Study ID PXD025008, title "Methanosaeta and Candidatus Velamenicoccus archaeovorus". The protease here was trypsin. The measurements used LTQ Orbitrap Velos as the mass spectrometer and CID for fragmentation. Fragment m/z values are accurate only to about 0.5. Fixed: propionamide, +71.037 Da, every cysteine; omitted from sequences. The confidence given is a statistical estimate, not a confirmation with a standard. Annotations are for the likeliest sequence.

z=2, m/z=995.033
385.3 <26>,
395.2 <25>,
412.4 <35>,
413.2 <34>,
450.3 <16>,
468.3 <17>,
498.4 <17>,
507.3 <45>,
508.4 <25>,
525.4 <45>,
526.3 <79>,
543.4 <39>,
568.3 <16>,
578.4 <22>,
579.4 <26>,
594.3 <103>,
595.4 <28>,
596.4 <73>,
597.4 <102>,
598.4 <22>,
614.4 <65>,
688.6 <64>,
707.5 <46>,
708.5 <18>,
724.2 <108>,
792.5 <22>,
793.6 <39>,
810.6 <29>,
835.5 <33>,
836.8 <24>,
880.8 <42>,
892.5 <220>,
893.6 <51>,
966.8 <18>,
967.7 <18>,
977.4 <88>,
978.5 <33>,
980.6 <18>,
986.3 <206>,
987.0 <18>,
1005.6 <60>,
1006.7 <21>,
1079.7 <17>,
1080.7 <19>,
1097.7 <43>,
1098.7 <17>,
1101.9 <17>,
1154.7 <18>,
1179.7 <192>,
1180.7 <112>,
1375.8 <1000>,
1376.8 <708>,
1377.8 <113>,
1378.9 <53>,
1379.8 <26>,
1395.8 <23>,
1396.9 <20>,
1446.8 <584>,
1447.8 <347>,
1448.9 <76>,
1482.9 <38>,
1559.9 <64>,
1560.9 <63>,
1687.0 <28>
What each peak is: [(412.4, "b4-H2O"), (450.3, "y4"), (507.3, "y5"), (525.4, "b5-H2O"), (526.3, "b5-NH3"), (543.4, "b5"), (594.3, "y6"), (595.4, "y6 M+1"), (596.4, "b6-H2O"), (597.4, "b6-NH3"), (598.4, "b6-NH3 M+1"), (614.4, "b6"), (688.6, "y13++"), (707.5, "y7"), (708.5, "y7 M+1"), (724.2, "y14++"), (792.5, "b8-H2O"), (793.6, "b8-NH3"), (810.6, "b8"), (835.5, "y8"), (880.8, "y17++"), (892.5, "y9"), (893.6, "y9 M+1"), (986.3, "parent-H2O++"), (1005.6, "y10"), (1006.7, "y10 M+1"), (1079.7, "b10-H2O"), (1097.7, "b10"), (1098.7, "b10 M+1"), (1154.7, "b11"), (1179.7, "y11"), (1180.7, "y11 M+1"), (1375.8, "y13"), (1376.8, "y13 M+1"), (1395.8, "b13"), (1396.9, "b13 M+1"), (1446.8, "y14"), (1447.8, "y14 M+1"), (1482.9, "b14"), (1559.9, "y15"), (1560.9, "y15 M+1"), (1687.0, "b16")]
Suggested sequence: QTSLIAPVCIGQISGFGAR
Estimated confidence: 99%
Next best: none
Elemental formula: C87H145N25O26S | Monoisotopic mass: 1988.0513 Da | Explained intensity: 87% | Cleavages seen: 13 of 18 | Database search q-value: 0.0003 | Neutral mass: 1988.051 Da | Stretches of unproven order: Q1-T2, S3-L4, P7-V8, G17-R19